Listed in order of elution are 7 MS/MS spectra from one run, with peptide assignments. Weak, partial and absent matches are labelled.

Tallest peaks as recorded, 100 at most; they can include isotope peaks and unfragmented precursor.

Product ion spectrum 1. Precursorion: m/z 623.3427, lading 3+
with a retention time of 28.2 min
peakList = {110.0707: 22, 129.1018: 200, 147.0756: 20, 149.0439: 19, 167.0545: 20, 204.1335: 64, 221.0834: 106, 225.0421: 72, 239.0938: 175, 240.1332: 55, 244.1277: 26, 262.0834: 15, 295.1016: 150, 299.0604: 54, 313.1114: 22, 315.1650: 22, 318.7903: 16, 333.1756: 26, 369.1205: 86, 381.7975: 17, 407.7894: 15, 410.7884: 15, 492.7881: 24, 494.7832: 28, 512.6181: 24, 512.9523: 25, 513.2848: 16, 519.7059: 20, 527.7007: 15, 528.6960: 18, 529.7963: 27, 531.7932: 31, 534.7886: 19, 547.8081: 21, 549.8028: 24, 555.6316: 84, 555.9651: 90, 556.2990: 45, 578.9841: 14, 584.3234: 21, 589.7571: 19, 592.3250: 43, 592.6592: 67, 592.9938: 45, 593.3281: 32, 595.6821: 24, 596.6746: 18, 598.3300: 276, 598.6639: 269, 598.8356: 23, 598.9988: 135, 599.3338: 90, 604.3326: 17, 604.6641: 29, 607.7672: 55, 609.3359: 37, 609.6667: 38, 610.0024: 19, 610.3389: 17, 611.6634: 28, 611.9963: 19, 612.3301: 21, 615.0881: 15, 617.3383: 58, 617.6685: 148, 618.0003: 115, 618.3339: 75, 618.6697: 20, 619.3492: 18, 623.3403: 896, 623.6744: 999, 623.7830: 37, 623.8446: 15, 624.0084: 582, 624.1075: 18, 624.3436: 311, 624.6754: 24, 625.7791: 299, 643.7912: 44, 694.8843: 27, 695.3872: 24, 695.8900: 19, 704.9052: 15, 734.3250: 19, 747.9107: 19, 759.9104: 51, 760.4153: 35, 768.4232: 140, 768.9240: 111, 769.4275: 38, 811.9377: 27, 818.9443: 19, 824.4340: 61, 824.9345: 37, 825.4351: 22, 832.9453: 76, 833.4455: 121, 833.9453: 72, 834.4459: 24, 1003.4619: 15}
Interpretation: PPRERRFEKPLEEKG
Confidence in the match: almost certain, 99%
Share of listed intensity explained: 54% | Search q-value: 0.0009 | Protein's organism: Homo sapiens | Stretches of unproven order: P1-E4, R5-E8, K9-E12, K14-G15
Labelled peaks:
ion	m/z
parent+++ isotope	623.6744
parent+++	623.3403
parent+++ 2nd isotope	624.0084
parent+++ 3rd isotope	624.3436
parent-NH3+++	617.6685
b12++	768.4232
b13++ isotope	833.4455
parent-NH3+++ isotope	618.0003
b12++ isotope	768.9240
b13++	832.9453
parent-NH3+++ 2nd isotope	618.3339
b13++ 2nd isotope	833.9453
y2	204.1335
b13-NH3++	824.4340
parent-H2O+++	617.3383
b12-NH3++	759.9104
b12++ 2nd isotope	769.4275
b13-NH3++ isotope	824.9345
b12-NH3++ isotope	760.4153
y11++	694.8843
y3	333.1756
y11++ isotope	695.3872
b13++ 3rd isotope	834.4459
y3-H2O	315.1650
b13-NH3++ 2nd isotope	825.4351
parent-NH3+++ 3rd isotope	618.6697
y11++ 2nd isotope	695.8900
b8++	534.7886

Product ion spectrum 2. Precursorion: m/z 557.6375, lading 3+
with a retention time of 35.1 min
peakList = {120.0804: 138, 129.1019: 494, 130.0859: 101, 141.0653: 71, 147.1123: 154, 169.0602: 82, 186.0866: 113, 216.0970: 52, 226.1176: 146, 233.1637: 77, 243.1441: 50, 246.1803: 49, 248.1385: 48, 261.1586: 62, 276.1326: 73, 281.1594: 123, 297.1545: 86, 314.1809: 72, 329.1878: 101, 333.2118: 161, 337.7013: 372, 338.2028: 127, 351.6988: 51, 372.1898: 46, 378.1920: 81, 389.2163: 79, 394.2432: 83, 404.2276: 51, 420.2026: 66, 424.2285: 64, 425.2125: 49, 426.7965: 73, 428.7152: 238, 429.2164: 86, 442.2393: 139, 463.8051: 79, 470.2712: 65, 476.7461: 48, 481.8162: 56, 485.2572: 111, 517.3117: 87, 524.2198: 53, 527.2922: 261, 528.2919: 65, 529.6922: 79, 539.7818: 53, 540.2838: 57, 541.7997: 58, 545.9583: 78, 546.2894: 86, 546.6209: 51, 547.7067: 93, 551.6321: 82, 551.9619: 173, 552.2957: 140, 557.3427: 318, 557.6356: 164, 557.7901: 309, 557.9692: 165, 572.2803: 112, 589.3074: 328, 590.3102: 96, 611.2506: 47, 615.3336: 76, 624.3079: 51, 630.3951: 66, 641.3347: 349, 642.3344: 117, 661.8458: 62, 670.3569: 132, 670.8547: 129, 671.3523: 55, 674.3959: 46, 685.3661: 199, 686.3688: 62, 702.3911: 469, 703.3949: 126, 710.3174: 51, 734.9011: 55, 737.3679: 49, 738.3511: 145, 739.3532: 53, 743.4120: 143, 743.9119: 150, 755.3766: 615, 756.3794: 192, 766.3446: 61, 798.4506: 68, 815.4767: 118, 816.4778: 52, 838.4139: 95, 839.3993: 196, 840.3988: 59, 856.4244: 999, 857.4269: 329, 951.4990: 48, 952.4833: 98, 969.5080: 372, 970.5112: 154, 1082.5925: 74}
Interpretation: ANKQFLLTNNGHSVK
Confidence in the match: almost certain, 99%
Share of listed intensity explained: 79% | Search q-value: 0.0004 | Protein's organism: Homo sapiens | Stretches of unproven order: A1-N2
Labelled peaks:
ion	m/z
y8	856.4244
y7	755.3766
y1-H2O	129.1019
b6	702.3911
y9	969.5080
y6	641.3347
y8 isotope	857.4269
b5	589.3074
y5	527.2922
y8++	428.7152
b6-NH3	685.3661
y8-NH3	839.3993
y7 isotope	756.3794
parent-NH3+++	551.9619
parent+++ isotope	557.9692
parent+++	557.6356
y3	333.2118
y1	147.1123
y9 isotope	970.5112
y13++ isotope	743.9119
y7-NH3	738.3511
y13++	743.4120
parent-NH3+++ isotope	552.2957
b4	442.2393
imm. F	120.0804
y12-H2O++	670.3569
y12-H2O++ isotope	670.8547
b6 isotope	703.3949
b7	815.4767
y6 isotope	642.3344
b2	186.0866
b5-NH3	572.2803
y9++	485.2572
y1-NH3	130.0859
y9-NH3	952.4833
b5 isotope	590.3102
y8-H2O	838.4139
internal KQFL	517.3117
y8++ isotope	429.2164
b3-NH3	297.1545
b2-NH3	169.0602
parent-H2O+++	551.6321
y7++	378.1920
internal QFL	389.2163
internal FL-CO	233.1637
y11++	615.3336
y10	1082.5925
internal QF	276.1326
b3	314.1809
b7-NH3	798.4506
y8-NH3++	420.2026
y4	470.2712
y5 isotope	528.2919
b4-H2O	424.2285
b6-NH3 isotope	686.3688
internal FL	261.1586
y8-NH3 isotope	840.3988
y10++	541.7997
y12-H2O++ 2nd isotope	671.3523
y13-NH3++	734.9011
y7-NH3 isotope	739.3532
b7 isotope	816.4778
internal TN	216.0970
y6-NH3	624.3079
internal KQF	404.2276
b6++	351.6988
internal NK	243.1441
y2	246.1803
y7-H2O	737.3679
b4-NH3	425.2125
y9-NH3++	476.7461
y9-H2O	951.4990
internal QF-CO	248.1385
a6	674.3959

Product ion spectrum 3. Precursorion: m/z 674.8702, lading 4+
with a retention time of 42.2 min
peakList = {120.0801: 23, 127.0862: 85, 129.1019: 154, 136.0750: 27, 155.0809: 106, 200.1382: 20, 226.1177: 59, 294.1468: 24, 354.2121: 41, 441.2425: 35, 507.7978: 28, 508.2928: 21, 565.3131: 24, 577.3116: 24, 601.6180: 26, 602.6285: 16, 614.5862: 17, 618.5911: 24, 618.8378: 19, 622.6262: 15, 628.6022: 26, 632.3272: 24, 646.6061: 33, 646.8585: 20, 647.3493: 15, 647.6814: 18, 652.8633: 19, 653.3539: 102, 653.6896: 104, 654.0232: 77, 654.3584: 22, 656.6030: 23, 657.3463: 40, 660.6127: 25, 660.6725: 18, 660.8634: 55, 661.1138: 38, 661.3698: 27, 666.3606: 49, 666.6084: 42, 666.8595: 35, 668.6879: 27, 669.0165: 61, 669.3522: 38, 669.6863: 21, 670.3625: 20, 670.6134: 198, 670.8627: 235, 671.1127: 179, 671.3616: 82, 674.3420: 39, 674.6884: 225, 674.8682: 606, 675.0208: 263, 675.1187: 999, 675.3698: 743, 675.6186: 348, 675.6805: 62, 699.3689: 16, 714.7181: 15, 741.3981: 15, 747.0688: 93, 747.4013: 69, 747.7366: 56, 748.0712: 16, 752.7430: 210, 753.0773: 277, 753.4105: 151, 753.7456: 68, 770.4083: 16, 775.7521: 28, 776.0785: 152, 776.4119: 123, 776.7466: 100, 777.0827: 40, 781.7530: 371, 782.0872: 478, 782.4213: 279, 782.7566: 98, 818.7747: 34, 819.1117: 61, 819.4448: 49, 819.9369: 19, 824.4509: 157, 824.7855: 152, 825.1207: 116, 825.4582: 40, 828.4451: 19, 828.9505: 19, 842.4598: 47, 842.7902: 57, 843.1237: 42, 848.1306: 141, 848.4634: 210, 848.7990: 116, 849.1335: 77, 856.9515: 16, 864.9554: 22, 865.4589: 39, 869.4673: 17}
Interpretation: GPAKSPYQLVLQHSRLRGRQHGPN
Confidence in the match: highly likely, 90%
Share of listed intensity explained: 71% | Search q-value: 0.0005 | Protein's organism: Homo sapiens | Stretches of unproven order: P6-V10, L11-N24
Labelled peaks:
ion	m/z
parent++++ isotope	675.1187
parent++++ 2nd isotope	675.3698
parent++++	674.8682
y20+++ isotope	782.0872
y20+++	781.7530
parent++++ 3rd isotope	675.6186
y20+++ 2nd isotope	782.4213
y19+++ isotope	753.0773
parent-NH3++++ isotope	670.8627
y19+++	752.7430
y22+++ isotope	848.4634
parent-NH3++++	670.6134
parent-NH3++++ 2nd isotope	671.1127
y21+++	824.4509
y21+++ isotope	824.7855
y19+++ 2nd isotope	753.4105
y22+++	848.1306
y22+++ 2nd isotope	848.7990
y21+++ 2nd isotope	825.1207
b2	155.0809
y20+++ 3rd isotope	782.7566
a2	127.0862
parent-NH3++++ 3rd isotope	671.3616
y22+++ 3rd isotope	849.1335
y19+++ 3rd isotope	753.7456
b3	226.1177
y23++++ isotope	660.8634
b4	354.2121
y21+++ 3rd isotope	825.4582
y23++++ 2nd isotope	661.1138
b5	441.2425
imm. Y	136.0750
y23++++ 3rd isotope	661.3698
y23++++	660.6127
y21++++	618.5911
internal AK	200.1382
y14++	828.4451
y21++++ isotope	618.8378
y14++ isotope	828.9505
y15-NH3++	869.4673
y12-NH3++	699.3689

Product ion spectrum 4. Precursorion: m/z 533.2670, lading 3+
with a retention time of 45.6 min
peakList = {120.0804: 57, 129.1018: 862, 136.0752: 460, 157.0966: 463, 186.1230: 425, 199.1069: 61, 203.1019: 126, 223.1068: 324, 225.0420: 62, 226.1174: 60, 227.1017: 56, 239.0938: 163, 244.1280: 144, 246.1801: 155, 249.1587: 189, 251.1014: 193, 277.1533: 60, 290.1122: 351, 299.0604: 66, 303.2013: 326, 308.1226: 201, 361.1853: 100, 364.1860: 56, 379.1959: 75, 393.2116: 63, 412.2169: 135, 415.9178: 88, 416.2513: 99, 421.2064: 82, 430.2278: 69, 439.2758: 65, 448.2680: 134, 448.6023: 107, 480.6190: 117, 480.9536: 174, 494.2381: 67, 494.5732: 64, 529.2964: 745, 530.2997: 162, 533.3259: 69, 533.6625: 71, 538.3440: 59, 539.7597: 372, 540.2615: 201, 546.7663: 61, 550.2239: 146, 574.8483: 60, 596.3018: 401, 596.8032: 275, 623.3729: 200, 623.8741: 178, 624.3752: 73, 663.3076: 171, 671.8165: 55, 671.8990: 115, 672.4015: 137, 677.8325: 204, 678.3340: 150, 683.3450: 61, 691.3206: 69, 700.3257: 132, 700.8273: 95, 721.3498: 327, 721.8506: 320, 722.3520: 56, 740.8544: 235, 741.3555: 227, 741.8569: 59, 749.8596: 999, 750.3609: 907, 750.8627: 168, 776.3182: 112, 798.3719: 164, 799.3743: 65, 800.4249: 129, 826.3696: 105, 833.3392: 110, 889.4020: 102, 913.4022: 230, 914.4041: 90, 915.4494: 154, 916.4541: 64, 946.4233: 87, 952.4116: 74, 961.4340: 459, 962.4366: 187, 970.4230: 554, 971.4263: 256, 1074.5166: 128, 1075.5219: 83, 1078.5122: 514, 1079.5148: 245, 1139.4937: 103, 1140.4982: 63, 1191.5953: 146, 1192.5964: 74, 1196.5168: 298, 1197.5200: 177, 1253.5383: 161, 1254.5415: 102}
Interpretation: VGSYIYDRDPEGKV
Confidence in the match: almost certain, 99%
Share of listed intensity explained: 63% | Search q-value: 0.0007 | Protein's organism: Homo sapiens | Stretches of unproven order: R8-D9, P10-E11
Labelled peaks:
ion	m/z
y13++	749.8596
y13++ isotope	750.3609
a2	129.1018
y5	529.2964
y9	1078.5122
b2	157.0966
imm. Y	136.0752
internal GK	186.1230
y10++	596.3018
y9++	539.7597
internal GSY-H2O	290.1122
y12++	721.3498
y3	303.2013
internal SY-CO	223.1068
y12++ isotope	721.8506
y10++ isotope	596.8032
y9 isotope	1079.5148
b13++	740.8544
b13++ isotope	741.3555
y11++	677.8325
internal GSY	308.1226
y9++ isotope	540.2615
internal SY	251.1014
internal YI-CO	249.1587
y13++ 2nd isotope	750.8627
y5 isotope	530.2997
y2	246.1801
y8	915.4494
y11++ isotope	678.3340
internal YDRD	550.2239
y10	1191.5953
b3	244.1280
internal PEGK	412.2169
y7	800.4249
internal GSYI	421.2064
y10 isotope	1192.5964
y8 isotope	916.4541
internal PE-CO	199.1069
internal YI	277.1533
b3-H2O	226.1174
b13++ 2nd isotope	741.8569
y12++ 2nd isotope	722.3520
internal PE	227.1017
internal SYI	364.1860

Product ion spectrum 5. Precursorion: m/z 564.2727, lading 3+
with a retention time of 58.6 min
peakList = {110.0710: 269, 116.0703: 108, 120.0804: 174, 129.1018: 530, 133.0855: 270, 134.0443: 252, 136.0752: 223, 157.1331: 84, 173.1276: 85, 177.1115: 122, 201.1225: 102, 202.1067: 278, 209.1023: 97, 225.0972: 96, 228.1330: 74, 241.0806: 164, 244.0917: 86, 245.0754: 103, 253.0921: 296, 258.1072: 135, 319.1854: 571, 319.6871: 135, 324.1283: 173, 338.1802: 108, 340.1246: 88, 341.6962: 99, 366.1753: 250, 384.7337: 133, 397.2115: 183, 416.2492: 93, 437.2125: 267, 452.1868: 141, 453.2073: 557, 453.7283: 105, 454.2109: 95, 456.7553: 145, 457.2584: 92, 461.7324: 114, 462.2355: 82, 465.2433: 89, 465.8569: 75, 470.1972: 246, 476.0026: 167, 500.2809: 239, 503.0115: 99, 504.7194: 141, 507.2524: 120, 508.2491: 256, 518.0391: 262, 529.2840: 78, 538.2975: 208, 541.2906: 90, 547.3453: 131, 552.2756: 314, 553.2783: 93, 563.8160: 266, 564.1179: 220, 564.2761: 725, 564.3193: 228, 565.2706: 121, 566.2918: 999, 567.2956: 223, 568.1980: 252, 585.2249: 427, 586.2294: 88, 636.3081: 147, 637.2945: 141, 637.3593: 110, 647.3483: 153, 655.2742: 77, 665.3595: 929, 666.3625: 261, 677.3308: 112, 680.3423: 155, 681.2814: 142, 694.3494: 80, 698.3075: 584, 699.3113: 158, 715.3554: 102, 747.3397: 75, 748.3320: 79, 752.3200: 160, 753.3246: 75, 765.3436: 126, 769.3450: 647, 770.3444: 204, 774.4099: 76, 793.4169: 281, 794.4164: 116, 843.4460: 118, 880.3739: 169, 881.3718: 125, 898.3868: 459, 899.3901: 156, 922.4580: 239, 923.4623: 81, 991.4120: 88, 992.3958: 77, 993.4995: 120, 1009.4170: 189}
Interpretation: LSHDLVQEAIDHAQD
Confidence in the match: almost certain, 99%
Share of listed intensity explained: 59% | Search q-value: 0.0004 | Protein's organism: Homo sapiens | Stretches of unproven order: L1-S2, H12-A13
Labelled peaks:
ion	m/z
b5	566.2918
b6	665.3595
y7	769.3450
y6	698.3075
b4	453.2073
y8	898.3868
y5	585.2249
internal HD	253.0921
b7	793.4169
imm. H	110.0710
internal AIDH	437.2125
b6 isotope	666.3625
y1	134.0443
y5-NH3	568.1980
internal HDL	366.1753
y4	470.1972
b8	922.4580
b5 isotope	567.2956
a5	538.2975
y7 isotope	770.3444
y9-NH3	1009.4170
b7++	397.2115
internal DHA	324.1283
y8-H2O	880.3739
y7-NH3	752.3200
y6 isotope	699.3113
y8 isotope	899.3901
b6-H2O	647.3483
y6-NH3	681.2814
y4-H2O	452.1868
y9-H2O++	504.7194
internal QE	258.1072
y8-H2O isotope	881.3718
b9	993.4995
b7 isotope	794.4164
b8++	461.7324
b3	338.1802
y2-NH3	245.0754
b13++	715.3554
b2	201.1225
internal HA	209.1023
internal SH	225.0972
b4 isotope	454.2109
internal HDLV	465.2433
y5 isotope	586.2294
internal SHD	340.1246
y2-H2O	244.0917
a2	173.1276
b8++ isotope	462.2355
b8 isotope	923.4623
y7-NH3 isotope	753.3246
internal VQ	228.1330

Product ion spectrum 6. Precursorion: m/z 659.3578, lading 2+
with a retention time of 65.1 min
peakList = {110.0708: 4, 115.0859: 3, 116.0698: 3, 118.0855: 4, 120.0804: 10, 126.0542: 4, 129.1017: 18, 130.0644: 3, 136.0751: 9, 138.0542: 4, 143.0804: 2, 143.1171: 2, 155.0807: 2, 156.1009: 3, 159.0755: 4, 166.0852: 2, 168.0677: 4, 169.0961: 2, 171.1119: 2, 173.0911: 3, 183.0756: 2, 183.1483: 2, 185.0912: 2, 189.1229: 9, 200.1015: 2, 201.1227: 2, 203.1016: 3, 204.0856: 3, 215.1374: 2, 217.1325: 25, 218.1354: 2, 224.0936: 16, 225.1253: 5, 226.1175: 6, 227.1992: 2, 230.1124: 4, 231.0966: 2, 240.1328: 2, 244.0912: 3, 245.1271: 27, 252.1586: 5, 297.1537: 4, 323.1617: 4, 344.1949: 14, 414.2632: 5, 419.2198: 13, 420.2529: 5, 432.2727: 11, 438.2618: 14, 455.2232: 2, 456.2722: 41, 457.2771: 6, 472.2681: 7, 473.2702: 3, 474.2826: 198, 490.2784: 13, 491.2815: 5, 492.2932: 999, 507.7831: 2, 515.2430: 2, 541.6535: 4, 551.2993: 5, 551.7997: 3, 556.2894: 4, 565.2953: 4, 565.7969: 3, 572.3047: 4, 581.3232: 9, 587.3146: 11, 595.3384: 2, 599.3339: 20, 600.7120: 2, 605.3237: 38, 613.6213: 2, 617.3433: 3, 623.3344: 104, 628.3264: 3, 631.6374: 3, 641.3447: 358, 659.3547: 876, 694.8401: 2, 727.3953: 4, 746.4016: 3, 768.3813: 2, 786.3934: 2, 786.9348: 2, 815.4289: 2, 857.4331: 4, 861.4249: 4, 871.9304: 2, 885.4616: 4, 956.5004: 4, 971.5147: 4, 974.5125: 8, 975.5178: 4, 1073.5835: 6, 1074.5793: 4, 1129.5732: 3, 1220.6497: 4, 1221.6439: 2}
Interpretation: PFVLDKDGVSAAV
Confidence in the match: about even, 60%
Labelled peaks:
ion	m/z
parent++	659.3547
b2	245.1271
a2	217.1325
b3	344.1949
imm. F	120.0804
y2	189.1229
y10	974.5125
y11	1073.5835
y10-H2O	956.5004
b11++	565.2953
b9	971.5147
y11 isotope	1074.5793
b5	572.3047
y10 isotope	975.5178
y12	1220.6497
y1	118.0855
b11-H2O++	556.2894
y9	861.4249
b11	1129.5732
y8	746.4016
b11++ isotope	565.7969
y2-H2O	171.1119
a2 isotope	218.1354
y12 isotope	1221.6439
b7	815.4289

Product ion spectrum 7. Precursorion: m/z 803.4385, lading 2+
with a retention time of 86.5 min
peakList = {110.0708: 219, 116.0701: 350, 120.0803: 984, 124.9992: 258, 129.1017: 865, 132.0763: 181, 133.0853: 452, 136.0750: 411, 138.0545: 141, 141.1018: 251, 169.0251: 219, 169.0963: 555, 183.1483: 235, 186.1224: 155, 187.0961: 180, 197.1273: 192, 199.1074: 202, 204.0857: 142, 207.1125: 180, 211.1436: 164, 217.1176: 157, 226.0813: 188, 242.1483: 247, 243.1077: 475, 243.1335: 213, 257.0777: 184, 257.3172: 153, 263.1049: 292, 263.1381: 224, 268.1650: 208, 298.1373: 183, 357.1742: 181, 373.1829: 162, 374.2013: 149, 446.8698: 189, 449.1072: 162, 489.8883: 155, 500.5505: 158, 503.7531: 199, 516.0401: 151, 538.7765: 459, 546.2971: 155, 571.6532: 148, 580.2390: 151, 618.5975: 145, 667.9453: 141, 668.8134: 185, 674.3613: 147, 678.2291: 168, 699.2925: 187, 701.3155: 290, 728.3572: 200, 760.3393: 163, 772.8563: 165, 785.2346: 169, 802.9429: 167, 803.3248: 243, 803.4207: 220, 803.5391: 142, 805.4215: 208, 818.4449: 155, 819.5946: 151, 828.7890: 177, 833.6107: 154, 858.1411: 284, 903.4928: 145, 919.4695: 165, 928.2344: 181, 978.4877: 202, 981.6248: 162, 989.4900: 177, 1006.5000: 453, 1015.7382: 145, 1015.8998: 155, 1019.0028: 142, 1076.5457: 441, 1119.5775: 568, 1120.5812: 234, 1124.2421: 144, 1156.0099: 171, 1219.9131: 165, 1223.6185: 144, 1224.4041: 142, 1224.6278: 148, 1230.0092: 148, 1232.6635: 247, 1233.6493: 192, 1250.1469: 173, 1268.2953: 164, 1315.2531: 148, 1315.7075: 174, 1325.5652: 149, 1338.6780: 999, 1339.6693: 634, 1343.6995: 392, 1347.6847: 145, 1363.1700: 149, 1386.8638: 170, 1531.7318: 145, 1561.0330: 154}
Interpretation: IPGFKFDNSLINQI
Confidence in the match: almost certain, 99%
Share of listed intensity explained: 19% | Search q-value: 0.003 | Protein's organism: Homo sapiens | Stretches of unproven order: I1-P2, F4-D7, N12-I14
Labelled peaks:
ion	m/z
imm. F	120.0803
b10	1119.5775
b9	1006.5000
y2-H2O	242.1483
b11	1232.6635
a2	183.1483
b10 isotope	1120.5812
y2-NH3	243.1335
b7	805.4215
b3	268.1650
b9++	503.7531
y3-NH3	357.1742
b8	919.4695
b2	211.1436
y3	374.2013

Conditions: Sample origin: Homo sapiens. HLA ligandomics of clear cell renal cell carcinoma tumors, paired non-tumor kidney tissue and benign tissues was used to find tumor-exclusive HLA-presented peptides. These were intersected with ccRCC-enriched pathway genes from transcriptomics to propose immunotherapy targets. Experimental condition: material: tumor tissue; clinical group: clear cell renal cell carcinoma; extract: HLA class II peptides (Tü39 and L243 immunoprecipitation). No protease was used to prepare these peptides. Measured on LTQ Orbitrap (HCD).